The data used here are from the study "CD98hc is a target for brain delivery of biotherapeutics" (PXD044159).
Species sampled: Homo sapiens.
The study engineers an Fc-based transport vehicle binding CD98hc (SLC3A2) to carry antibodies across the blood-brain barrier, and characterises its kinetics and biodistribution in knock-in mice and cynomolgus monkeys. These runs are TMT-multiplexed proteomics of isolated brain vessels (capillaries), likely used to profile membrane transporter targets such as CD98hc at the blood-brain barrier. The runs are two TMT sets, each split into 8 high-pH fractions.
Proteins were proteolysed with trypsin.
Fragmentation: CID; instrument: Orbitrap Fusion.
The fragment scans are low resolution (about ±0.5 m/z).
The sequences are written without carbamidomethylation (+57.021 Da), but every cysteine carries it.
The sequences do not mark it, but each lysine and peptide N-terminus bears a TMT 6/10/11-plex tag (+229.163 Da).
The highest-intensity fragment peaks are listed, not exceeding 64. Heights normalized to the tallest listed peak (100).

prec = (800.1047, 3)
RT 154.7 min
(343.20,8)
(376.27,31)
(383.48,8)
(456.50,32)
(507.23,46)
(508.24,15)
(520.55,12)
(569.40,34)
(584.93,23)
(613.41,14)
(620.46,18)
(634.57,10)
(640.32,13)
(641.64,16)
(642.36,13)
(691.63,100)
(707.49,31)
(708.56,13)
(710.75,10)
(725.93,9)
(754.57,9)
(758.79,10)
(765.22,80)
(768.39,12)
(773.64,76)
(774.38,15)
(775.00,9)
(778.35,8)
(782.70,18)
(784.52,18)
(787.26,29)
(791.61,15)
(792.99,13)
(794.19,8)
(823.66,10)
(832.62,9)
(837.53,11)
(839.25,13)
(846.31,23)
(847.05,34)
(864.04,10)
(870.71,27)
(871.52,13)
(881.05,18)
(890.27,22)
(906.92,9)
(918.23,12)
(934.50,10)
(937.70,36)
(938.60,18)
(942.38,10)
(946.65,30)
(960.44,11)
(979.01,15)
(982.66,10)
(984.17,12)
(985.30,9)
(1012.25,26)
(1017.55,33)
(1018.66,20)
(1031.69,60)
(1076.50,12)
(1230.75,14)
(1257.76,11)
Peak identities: 376.27 (y1), 507.23 (y2), 620.46 (y3), 707.49 (y4), 1017.55 (y6), 1230.75 (y9), 383.48 (b5^2), 584.93 (b8^2), 613.41 (b9^2), 691.63 (b11^2), 765.22 (b12^2), 846.31 (b13^2), 890.27 (b14^2), 946.65 (b15^2), 1012.25 (b16^2), 837.53 (b13-H2O^2), 881.05 (b14-H2O^2), 937.70 (b15-H2O^2), 508.24 (y2 M+1), 708.56 (y4 M+1), 1018.66 (y6 M+1)
Top hit: GLPHMFQQGGVFYSIMK (prob. 0.90)
Chemical formula: C106[13C]8H174N24[15N]2O26S2 | Monoisotopic mass: 2397.2743 Da | Mass error: +7.5 ppm | Intensity explained: 46% | Bonds covered: 9 of 16 | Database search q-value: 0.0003 | Taxon: Homo sapiens | Residues whose order the peaks leave open: G1-M5, F6-Q8, G10-V11